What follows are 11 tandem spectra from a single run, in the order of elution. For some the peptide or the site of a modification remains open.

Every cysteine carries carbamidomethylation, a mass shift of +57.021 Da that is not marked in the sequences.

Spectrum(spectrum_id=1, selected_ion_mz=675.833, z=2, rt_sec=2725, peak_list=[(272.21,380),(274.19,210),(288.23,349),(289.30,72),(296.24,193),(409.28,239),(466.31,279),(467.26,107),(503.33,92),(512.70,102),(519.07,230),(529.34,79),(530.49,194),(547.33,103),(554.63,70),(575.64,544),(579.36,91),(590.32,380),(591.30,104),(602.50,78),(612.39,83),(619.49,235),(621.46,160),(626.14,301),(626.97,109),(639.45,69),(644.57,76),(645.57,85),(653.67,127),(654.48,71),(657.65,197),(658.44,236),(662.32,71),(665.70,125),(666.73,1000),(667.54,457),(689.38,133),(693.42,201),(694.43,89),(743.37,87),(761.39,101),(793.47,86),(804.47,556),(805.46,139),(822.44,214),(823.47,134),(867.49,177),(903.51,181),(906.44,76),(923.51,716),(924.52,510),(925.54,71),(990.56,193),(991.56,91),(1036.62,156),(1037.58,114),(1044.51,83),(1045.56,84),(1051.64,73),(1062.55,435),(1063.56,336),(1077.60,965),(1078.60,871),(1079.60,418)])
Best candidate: LCSSVN[Deamidated]VSNEIK
Match confidence: 99%
Not ruled out: none
Protein: Cubilin (CUBN, O60494) | Protein's organism: Homo sapiens | Order taken from the database: N9-K12
Fragment matches: y4 = 503.33, y5 = 590.32, y6 = 689.38, y7 = 804.47, y8 = 903.51, y9 = 990.56, y10 = 1077.60, y11^2 = 619.49, b2 = 274.19, b5 = 547.33, b6 = 662.32, b7 = 761.39, b5-H2O = 529.34, b7-H2O = 743.37, precursor-H2O^2 = 666.73, y5 isotope = 591.30, y7 isotope = 805.46, y9 isotope = 991.56

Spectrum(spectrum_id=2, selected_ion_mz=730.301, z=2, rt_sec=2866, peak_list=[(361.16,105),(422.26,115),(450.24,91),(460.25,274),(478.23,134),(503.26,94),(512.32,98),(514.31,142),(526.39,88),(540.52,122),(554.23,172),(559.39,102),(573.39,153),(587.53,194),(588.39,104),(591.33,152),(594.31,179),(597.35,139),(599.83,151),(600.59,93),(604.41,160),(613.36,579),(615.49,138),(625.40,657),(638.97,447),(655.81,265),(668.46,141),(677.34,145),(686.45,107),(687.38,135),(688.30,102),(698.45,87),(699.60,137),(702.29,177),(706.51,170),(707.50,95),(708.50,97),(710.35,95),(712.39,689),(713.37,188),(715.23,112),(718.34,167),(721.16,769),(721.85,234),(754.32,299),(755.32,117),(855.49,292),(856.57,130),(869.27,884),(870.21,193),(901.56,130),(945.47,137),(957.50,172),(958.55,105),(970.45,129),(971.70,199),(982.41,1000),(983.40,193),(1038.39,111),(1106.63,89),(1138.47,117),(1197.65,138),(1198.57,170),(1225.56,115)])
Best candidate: SFSGVLDCGN[Deamidated]CSR
Match confidence: 98%
Not ruled out: none
Protein: Voltage-dependent calcium channel subunit alpha-2/delta-1 (CACNA2D1, P54289) | Protein's organism: Homo sapiens | Order taken from the database: S1-F2, G4-V5, G9-N10, S12-R13
Fragment matches: y3 = 422.26, y5 = 594.31, y6 = 754.32, y7 = 869.27, y8 = 982.41, y10 = 1138.47, y11 = 1225.56, y11^2 = 613.36, b5 = 478.23, b6 = 591.33, b7 = 706.51, b10 = 1038.39, b11 = 1198.57, b4-H2O = 361.16, b5-H2O = 460.25, b6-H2O = 573.39, a5 = 450.24, precursor-H2O^2 = 721.16, b7 isotope = 707.50, y6 isotope = 755.32, y7 isotope = 870.21, y8 isotope = 983.40

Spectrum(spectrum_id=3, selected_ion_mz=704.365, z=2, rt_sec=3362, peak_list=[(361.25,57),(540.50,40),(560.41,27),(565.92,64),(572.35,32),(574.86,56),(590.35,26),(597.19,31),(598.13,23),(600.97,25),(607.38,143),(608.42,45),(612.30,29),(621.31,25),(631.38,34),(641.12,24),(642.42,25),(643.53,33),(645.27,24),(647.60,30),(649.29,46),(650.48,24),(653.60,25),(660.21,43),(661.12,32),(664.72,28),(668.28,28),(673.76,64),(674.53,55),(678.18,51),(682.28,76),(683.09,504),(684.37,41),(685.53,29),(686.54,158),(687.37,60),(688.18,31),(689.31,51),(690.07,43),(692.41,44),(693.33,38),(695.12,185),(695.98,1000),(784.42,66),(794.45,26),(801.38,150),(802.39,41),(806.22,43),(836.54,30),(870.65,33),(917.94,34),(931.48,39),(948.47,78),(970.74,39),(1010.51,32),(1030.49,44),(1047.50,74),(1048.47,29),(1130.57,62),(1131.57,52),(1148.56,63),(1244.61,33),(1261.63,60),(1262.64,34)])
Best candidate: [Carbamyl]-RTAAENDFVTLK
Match confidence: 60%
Not ruled out: none
Fragment matches: y3 = 361.25, y5 = 607.38, y7 = 836.54, b5 = 572.35, b6 = 686.54, b7 = 801.38, b9 = 1047.50, b10 = 1148.56, b11 = 1261.63, y5-NH3 = 590.35, b6-H2O = 668.28, b7-NH3 = 784.42, b8-NH3 = 931.48, b9-NH3 = 1030.49, b10-H2O = 1130.57, b11-NH3 = 1244.61, precursor-H2O^2 = 695.12, y5 isotope = 608.42, b6 isotope = 687.37, b7 isotope = 802.39, b9 isotope = 1048.47, b11 isotope = 1262.64

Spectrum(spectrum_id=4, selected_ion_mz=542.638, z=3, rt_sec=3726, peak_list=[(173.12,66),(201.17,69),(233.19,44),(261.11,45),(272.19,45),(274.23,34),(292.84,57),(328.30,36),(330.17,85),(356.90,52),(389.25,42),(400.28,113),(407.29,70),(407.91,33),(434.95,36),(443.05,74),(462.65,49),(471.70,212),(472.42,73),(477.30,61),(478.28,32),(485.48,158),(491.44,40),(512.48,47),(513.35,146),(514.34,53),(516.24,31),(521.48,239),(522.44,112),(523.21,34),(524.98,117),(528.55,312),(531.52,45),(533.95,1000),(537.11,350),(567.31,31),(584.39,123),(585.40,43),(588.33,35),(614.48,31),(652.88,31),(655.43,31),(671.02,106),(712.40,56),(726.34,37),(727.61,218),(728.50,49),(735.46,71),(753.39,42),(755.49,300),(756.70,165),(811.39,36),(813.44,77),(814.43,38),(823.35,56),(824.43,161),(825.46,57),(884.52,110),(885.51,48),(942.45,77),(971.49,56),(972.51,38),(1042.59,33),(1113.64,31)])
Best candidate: [Carbamyl]-ELLREETGAALKPR
Match confidence: 90%
Not ruled out: none
Protein: Collagen alpha-1(XVIII) chain (COL18A1, P39060) | Protein's organism: Homo sapiens | Order taken from the database: L3-E5, E6-T7, P13-R14
Fragment matches: y2 = 272.19, y3 = 400.28, y4 = 513.35, y5 = 584.39, y6 = 655.43, y7 = 712.40, y7^2 = 356.90, y9 = 942.45, y9^2 = 471.70, y12^2 = 671.02, y13^2 = 727.61, y13^3 = 485.48, b1 = 173.12, b8 = 971.49, b9 = 1042.59, b10 = 1113.64, y4 isotope = 514.34, y5 isotope = 585.40, b8 isotope = 972.51

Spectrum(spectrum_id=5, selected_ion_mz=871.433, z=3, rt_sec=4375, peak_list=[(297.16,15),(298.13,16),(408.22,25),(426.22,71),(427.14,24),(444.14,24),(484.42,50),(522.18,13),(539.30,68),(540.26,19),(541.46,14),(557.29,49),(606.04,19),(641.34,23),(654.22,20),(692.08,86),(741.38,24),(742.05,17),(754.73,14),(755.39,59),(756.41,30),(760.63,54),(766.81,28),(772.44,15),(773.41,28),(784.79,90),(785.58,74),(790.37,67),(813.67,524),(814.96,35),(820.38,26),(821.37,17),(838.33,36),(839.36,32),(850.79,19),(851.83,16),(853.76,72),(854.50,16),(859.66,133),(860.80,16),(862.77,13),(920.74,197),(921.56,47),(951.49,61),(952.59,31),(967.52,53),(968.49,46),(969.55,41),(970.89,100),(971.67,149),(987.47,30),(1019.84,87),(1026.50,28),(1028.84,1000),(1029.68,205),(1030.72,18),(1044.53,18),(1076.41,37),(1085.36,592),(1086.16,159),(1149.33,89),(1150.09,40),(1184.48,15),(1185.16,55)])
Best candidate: EDAQIN[Deamidated]TTIGSVTAQDPDAARNPVK
Match confidence: 90%
Not ruled out: none
Protein: Cadherin-6 (CDH6, P55285) | Protein's organism: Homo sapiens | Order taken from the database: E1-A3, T8-I9, A14-D16, P17-K25
Fragment matches: y9 = 967.52, y9^2 = 484.42, y12^2 = 641.34, y13^2 = 692.08, y14^2 = 741.38, y15^2 = 784.79, y16^2 = 813.67, y19^2 = 970.89, y20^2 = 1028.84, y21^2 = 1085.36, y22^2 = 1149.33, b4 = 444.14, b5 = 557.29, b7 = 773.41, b9 = 987.47, b4-H2O = 426.22, b5-H2O = 539.30, b6-H2O = 654.22, b10-H2O = 1026.50, y18^2 or b18-H2O^2 = 920.74, y20-H2O^2 or y20-NH3^2 = 1019.84, b5-H2O isotope = 540.26

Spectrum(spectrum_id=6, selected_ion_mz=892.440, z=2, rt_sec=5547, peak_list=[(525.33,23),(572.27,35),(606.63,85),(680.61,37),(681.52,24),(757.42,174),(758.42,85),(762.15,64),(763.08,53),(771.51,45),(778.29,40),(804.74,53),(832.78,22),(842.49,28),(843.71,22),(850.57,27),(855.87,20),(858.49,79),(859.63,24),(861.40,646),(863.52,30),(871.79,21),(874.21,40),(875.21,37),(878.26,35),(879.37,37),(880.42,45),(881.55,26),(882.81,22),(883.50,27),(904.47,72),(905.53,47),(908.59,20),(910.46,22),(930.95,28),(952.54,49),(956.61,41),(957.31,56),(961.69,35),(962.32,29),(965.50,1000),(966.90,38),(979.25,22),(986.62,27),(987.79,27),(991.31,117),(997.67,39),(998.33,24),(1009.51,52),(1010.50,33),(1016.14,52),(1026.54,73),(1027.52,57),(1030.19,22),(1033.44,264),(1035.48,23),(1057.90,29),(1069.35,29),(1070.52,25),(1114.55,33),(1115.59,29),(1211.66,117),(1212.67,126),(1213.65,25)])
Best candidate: DINDNPPLFPVEEQR picked at isotope +1
Match confidence: 50%
Not ruled out: none
Fragment matches: y6 = 757.42, y7 = 904.47, y9 = 1114.55, y10 = 1211.66, y10^2 = 606.63, b5 = 572.27, b8 = 879.37, b9 = 1026.54, b8-H2O = 861.40, b9-NH3 = 1009.51, y6 isotope = 758.42, y7 isotope = 905.53, b9-NH3 isotope = 1010.50, b9 isotope = 1027.52, y9 isotope = 1115.59

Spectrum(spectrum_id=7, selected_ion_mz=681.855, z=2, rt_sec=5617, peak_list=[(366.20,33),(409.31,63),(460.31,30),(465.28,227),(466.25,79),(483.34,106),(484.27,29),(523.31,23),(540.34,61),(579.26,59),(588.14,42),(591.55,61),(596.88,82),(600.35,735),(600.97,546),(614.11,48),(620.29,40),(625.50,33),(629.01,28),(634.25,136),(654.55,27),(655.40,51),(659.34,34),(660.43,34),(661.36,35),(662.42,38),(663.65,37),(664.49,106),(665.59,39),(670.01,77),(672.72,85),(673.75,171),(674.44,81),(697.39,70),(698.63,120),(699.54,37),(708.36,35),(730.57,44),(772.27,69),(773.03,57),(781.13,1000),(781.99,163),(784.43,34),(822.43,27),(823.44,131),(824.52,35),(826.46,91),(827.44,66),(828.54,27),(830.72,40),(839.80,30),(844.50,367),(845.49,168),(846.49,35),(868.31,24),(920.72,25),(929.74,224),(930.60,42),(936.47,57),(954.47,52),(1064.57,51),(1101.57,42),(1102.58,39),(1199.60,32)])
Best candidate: GLQQLDEGLFSR
Match confidence: 90%
Not ruled out: none
Protein: Vasorin (VASN, Q6EMK4) | Protein's organism: Homo sapiens | Order taken from the database: G1-L2, Q4-L5, G8-L9, S11-R12
Fragment matches: y5 = 579.26, y6 = 708.36, y7 = 823.44, y9 = 1064.57, y10^2 = 596.88, b5 = 540.34, b6 = 655.40, b7 = 784.43, b9 = 954.47, b10 = 1101.57, b5-NH3 = 523.31, precursor-H2O^2 = 672.72, precursor-NH3^2 = 673.75

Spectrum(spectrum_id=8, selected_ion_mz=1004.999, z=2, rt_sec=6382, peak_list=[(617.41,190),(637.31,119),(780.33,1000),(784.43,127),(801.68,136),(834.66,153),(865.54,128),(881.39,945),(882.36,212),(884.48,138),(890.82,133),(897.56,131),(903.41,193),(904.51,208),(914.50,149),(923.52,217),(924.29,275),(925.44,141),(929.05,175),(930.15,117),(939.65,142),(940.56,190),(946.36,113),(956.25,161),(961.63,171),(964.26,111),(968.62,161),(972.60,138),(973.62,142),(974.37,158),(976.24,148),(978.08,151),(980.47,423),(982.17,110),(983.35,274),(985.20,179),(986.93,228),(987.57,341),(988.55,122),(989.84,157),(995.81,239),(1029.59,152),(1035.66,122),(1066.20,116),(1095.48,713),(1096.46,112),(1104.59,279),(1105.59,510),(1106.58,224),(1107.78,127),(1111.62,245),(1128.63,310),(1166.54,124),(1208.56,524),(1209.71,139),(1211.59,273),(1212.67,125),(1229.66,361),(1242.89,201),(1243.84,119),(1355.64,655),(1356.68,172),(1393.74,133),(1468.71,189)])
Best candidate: IQGNQLFLN[Deamidated]VTPDYEEK
Match confidence: 99%
Not ruled out: none
Protein: Cadherin-related family member 5 (CDHR5, Q9HBB8) | Protein's organism: Homo sapiens | Order taken from the database: I1-Q2, G3-Q5, P12-K17
Fragment matches: y6 = 780.33, y7 = 881.39, y8 = 980.47, y9 = 1095.48, y10 = 1208.56, y11 = 1355.64, y12 = 1468.71, y15^2 = 884.48, b8 = 914.50, b9 = 1029.59, b10 = 1128.63, b11 = 1229.66, b6-NH3 = 637.31, b7-NH3 = 784.43, b10-NH3 = 1111.62, b11-H2O = 1211.59, y7 isotope = 882.36, y9 isotope = 1096.46, y10 isotope = 1209.71, y11 isotope = 1356.68

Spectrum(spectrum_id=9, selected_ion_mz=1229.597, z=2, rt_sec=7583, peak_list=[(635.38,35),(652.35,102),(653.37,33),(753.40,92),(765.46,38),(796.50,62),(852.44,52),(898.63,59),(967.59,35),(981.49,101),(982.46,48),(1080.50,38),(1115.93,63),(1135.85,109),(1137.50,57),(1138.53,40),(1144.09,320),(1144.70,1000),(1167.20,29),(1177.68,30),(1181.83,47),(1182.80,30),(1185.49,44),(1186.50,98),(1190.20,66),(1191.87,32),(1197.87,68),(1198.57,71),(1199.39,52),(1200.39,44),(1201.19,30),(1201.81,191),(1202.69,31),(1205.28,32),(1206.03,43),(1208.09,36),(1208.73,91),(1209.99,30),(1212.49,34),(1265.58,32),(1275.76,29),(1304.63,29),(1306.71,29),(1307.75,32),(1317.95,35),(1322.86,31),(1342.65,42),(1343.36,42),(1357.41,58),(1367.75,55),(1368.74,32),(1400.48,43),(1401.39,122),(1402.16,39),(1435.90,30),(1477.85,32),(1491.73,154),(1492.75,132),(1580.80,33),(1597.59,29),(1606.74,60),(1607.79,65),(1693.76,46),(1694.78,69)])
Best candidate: [Carbamyl]-QGPVNLLSDPEQGVEVTGQYER
Match confidence: 90%
Not ruled out: none
Protein: Inter-alpha-trypsin inhibitor heavy chain H4 (ITIH4, Q14624) | Protein's organism: Homo sapiens | Order taken from the database: G2-L7, S8-D9, P10-E11, E15-V16, T17-R22
Fragment matches: y6 = 753.40, y8 = 981.49, y9 = 1080.50, y10 = 1137.50, y11 = 1265.58, y13 = 1491.73, y15 = 1693.76, y21^2 = 1144.09, b7 = 765.46, b9 = 967.59, b14 = 1477.85, b12-NH3 = 1304.63, y5 or b6 = 652.35, y8 isotope = 982.46, y10 isotope = 1138.53, y13 isotope = 1492.75

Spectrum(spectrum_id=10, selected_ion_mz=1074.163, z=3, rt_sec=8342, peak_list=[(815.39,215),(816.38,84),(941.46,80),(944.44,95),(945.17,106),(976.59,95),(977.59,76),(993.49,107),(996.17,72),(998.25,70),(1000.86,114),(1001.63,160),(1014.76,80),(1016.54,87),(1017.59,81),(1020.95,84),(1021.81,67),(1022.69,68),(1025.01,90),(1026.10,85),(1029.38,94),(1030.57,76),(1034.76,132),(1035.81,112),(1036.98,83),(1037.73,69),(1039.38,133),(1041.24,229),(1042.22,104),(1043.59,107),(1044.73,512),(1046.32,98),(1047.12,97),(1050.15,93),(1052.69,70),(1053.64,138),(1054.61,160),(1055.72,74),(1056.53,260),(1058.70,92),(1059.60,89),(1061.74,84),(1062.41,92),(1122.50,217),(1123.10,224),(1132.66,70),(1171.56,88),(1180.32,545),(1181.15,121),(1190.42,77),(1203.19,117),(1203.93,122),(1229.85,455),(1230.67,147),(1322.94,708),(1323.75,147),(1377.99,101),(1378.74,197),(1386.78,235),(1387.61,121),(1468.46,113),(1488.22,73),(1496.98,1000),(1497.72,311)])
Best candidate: VQGYQWVDGVSLSFSHWNQGEPNDAWGR picked at isotope +1
Match confidence: 90%
Not ruled out: none
Protein: C-type lectin domain family 4 member G (CLEC4G, Q6UXB4) | Protein's organism: Homo sapiens | Order taken from the database: V1-Q2, G9-V10, L12-N18, Q19-E21, P22-R28
Fragment matches: y7 = 815.39, y17^2 = 1000.86, y18^2 = 1044.73, y20^2 = 1122.50, y21^2 = 1180.32, y22^2 = 1229.85, y23^2 = 1322.94, y24^2 = 1386.78, y25^2 = 1468.46, y26^2 = 1496.98, y26^3 = 998.25, b8 = 976.59, b10 = 1132.66, b18^2 = 1046.32, b21^2 = 1203.19, y8 or y16^2 = 944.44, y7 isotope = 816.38

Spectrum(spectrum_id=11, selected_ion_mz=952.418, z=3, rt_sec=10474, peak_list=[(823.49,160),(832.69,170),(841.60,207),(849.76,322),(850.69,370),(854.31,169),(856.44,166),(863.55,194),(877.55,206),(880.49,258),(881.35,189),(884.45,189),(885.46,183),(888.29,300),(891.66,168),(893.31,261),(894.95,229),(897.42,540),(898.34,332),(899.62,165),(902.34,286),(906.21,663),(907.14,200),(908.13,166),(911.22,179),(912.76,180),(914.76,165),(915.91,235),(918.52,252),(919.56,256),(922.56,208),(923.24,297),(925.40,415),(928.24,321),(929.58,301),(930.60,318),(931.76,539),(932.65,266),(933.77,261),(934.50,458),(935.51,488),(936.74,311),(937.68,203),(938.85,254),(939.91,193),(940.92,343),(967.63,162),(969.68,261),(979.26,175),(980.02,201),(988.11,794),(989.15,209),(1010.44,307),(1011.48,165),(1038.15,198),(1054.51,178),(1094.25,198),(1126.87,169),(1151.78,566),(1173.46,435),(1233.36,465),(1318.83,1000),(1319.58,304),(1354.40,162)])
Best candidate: FAGN[Deamidated]YDLVYLHCEVYLCDTMNEK
Match confidence: 70%
Not ruled out: none
Fragment matches: y7 = 897.42, y8 = 1010.44, y9 = 1173.46, y13^2 = 849.76, y14^2 = 906.21, y15^2 = 988.11, y17^2 = 1094.25, y18^2 = 1151.78, b16^2 = 980.02, y19^2 or b20^2 = 1233.36, y7 isotope = 898.34, y8 isotope = 1011.48

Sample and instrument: Sample species: Homo sapiens. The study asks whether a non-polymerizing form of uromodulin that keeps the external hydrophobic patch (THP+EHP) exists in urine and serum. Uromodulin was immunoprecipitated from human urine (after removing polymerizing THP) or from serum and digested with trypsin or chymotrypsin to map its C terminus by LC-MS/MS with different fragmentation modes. Recorded for this sample: method: Orbitrap Fusion Lumos, trypsin digest, CID. Cleavage enzyme: trypsin. Fragmented using CID. The fragment scans are low resolution (about ±0.5 m/z).